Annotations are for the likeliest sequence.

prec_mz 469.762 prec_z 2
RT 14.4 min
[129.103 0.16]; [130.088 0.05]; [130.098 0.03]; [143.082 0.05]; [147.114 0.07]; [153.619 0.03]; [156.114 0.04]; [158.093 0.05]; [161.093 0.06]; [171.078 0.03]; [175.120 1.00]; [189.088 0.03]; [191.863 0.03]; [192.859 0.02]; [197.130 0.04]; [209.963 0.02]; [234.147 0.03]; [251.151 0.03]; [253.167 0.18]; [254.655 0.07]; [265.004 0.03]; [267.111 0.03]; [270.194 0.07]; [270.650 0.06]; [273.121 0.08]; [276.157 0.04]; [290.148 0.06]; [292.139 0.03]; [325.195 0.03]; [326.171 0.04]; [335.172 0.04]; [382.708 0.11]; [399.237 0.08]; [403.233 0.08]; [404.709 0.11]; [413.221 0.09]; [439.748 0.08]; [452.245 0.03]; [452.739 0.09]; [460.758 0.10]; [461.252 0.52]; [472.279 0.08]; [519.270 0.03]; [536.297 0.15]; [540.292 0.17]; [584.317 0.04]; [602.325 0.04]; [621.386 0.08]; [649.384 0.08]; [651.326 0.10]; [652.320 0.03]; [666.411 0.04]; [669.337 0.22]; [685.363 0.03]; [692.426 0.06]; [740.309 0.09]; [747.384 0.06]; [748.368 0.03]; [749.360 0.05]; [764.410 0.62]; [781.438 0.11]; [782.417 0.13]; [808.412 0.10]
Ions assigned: 175.12 [y1] | 290.15 [y2] | 403.23 [y3] | 540.29 [y4] | 270.65 [y4++] | 669.34 [y5] | 335.17 [y5++] | 413.22 [y6++] | 270.19 [b2] | 399.24 [b3] | 536.30 [b4] | 649.38 [b5] | 325.20 [b5++] | 764.41 [b6] | 382.71 [b6++] | 158.09 [y1-NH3] | 273.12 [y2-NH3] | 651.33 [y5-H2O] | 808.41 [y6-NH3] | 404.71 [y6-NH3++] | 253.17 [b2-NH3] | 519.27 [b4-NH3] | 747.38 [b6-NH3] | 621.39 [a5] | 460.76 [precursor-H2O++] | 461.25 [precursor-NH3++] | 251.15 [internal HL] | 267.11 [internal EH]
First choice: LREHLDR
Probability: 99%
Lower-ranked matches: none close
Formula: C39H67N15O12 | Share of listed intensity explained: 70% | Backbone bonds with an ion: 6 of 6 | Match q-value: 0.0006 | Protein: Unconventional myosin-Va isoform X1 (LOC113499869, A0A7E5W6V9) | Position in protein: 1212-1218 | Organism: Trichoplusia ni | Order not shown by the fragments: none

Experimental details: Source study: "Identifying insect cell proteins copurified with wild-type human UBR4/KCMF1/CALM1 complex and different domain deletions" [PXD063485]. Organism of origin: Trichoplusia ni. Conditions of this sample: strain: High Five cells; material: purified recombinant human UBR4/KCMF1/CALM1 complex with copurified insect proteins; extract: HisTrap affinity and size-exclusion purification. Peptides were generated by digestion with trypsin. Spectra were recorded on Orbitrap Exploris 480 using HCD fragmentation.